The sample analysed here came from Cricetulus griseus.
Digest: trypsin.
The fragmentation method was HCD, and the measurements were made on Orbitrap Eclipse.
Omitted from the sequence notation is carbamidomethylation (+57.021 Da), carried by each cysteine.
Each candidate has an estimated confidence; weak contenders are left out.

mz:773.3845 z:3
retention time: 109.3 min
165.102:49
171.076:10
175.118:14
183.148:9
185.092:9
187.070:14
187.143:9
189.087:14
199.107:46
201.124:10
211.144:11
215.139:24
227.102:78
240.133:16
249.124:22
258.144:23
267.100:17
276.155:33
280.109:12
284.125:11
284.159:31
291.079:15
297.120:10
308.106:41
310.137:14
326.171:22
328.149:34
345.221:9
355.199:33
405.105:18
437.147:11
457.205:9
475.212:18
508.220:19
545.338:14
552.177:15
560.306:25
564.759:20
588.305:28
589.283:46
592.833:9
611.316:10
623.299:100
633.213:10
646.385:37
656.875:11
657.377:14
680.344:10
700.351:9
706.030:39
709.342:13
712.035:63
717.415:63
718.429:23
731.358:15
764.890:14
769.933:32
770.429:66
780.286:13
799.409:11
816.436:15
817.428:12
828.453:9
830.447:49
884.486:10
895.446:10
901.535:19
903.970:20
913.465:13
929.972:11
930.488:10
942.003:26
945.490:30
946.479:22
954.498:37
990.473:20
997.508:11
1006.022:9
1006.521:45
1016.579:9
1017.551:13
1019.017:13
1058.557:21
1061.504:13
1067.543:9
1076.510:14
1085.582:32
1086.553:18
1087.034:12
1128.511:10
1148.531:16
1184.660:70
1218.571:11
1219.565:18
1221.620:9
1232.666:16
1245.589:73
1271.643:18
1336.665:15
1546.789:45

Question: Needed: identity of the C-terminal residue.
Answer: R, that is, arginine.

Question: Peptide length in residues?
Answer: 21 residues.

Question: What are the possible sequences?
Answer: FCEDLDPEKPADALATSLGLR (prob. 90%)

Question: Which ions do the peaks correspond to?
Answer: 1184.660 = y12, 717.415 = y7, 308.106 = b2, 646.385 = y6, 769.933 = y15^2+, 901.535 = y9, 552.177 = b4, 545.338 = y5, 657.377 = y13^2+ isotope, 175.118 = y1, 780.286 = b6, 280.109 = a2, 656.875 = y13^2+, 437.147 = b3, 997.508 = y19-17^2+, 1006.022 = y19^2+, 1016.579 = y10, 345.221 = y3, 592.833 = y12^2+